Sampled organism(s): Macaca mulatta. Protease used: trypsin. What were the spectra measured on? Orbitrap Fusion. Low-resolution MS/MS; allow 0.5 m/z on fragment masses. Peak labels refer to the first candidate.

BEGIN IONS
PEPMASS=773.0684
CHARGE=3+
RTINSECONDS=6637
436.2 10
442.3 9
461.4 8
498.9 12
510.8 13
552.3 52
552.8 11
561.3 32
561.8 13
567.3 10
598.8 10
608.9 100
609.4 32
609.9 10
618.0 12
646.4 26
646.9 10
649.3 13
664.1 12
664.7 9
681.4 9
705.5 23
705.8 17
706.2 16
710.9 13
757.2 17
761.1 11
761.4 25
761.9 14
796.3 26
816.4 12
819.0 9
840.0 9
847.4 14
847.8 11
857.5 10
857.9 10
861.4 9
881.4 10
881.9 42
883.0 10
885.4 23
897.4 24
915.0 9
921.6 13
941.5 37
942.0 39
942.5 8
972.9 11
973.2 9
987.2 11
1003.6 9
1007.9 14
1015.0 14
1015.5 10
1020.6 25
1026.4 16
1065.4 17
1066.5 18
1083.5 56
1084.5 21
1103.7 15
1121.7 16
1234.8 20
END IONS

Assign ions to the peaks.
436.2 y3 +FNR | 567.3 y4 +M | 681.4 y5 +N | 796.3 y6 +D | 897.4 y7 +T | 1026.4 y8 +E | 1083.5 y9 +G | 598.8 y10 2+ +I | 649.3 y11 2+ +T | 921.6 b5 | 1020.6 b6 +V | 1121.7 b7 +T | 561.3 b7 2+ | 1234.8 b8 +I | 618.0 b8 2+ | 646.4 b9 2+ +G | 710.9 b10 2+ +E | 761.4 b11 2+ +T | 819.0 b12 2+ +D | 941.5 b14 2+ +NM | 1015.0 b15 2+ +F | 1003.6 b6-NH3 | 1103.7 b7-H2O | 608.9 b8-H2O 2+ | 1084.5 y9 isotope

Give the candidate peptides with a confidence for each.
[TMTpro]-ILFNEVTIGETDNMFNR, probability 99%